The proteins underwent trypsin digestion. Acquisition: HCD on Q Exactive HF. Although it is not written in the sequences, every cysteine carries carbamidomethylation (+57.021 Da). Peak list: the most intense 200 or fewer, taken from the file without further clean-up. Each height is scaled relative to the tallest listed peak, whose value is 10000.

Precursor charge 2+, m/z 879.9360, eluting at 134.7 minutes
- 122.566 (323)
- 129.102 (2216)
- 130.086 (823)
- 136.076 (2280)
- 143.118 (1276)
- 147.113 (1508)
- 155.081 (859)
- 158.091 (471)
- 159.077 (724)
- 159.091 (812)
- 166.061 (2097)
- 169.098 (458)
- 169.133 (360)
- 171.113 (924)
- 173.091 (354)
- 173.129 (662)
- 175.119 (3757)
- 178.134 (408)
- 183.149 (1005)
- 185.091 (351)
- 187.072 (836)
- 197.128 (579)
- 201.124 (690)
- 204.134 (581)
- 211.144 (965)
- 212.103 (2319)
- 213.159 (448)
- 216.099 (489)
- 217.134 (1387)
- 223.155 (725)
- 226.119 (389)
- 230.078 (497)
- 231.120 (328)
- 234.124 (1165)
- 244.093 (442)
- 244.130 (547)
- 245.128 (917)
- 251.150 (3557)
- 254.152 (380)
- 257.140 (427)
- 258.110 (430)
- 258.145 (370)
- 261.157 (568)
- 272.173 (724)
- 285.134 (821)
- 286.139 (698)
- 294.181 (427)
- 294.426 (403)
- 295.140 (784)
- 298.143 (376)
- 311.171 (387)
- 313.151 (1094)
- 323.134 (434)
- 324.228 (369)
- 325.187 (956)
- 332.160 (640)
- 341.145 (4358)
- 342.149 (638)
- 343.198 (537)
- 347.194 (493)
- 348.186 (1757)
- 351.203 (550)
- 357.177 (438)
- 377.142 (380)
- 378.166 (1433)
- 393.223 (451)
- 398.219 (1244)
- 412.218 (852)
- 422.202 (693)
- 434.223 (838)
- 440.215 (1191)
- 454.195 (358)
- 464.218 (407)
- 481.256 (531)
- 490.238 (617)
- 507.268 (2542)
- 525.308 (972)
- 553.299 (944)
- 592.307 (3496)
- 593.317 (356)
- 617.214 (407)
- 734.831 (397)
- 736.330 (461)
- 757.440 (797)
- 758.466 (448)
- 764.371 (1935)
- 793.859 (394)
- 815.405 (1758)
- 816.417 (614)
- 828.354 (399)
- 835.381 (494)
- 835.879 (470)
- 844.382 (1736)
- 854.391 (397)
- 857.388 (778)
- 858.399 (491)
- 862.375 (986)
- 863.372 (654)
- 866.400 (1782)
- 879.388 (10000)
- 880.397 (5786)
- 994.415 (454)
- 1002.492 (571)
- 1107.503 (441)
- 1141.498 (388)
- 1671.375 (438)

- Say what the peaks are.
  147.113 is y1 | 204.134 is y2 | 261.157 is y3 | 348.186 is y4 | 592.307 is y6 | 994.415 is y10 | 1107.503 is y11 | 155.081 is b2 | 212.103 is b3 | 341.145 is b4 | 440.215 is b5 | 553.299 is b6 | 129.102 is y1-H2O | 130.086 is y1-NH3 | 244.130 is y3-NH3 | 323.134 is b4-H2O | 422.202 is b5-H2O | 313.151 is a4 | 412.218 is a5 | 244.093 is GGE internal | 286.139 is GEV internal | 332.160 is PFS internal | 342.149 is b4 M+1

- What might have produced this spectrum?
  1. PGGEVLVLGDDDPFSGGK [confident]

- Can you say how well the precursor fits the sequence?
  A theoretical m/z of 879.9309 puts the error at +5.8 ppm.

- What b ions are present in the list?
  b2, b3, b4, b5 and b6.

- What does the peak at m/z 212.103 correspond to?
  That peak, m/z 212.103, is b3: the first 3 residues (PGG), charge 1+.

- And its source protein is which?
  Uncharacterized protein (CHLRE_05g241900v5, A0A2K3DSJ4), residues 281 to 298.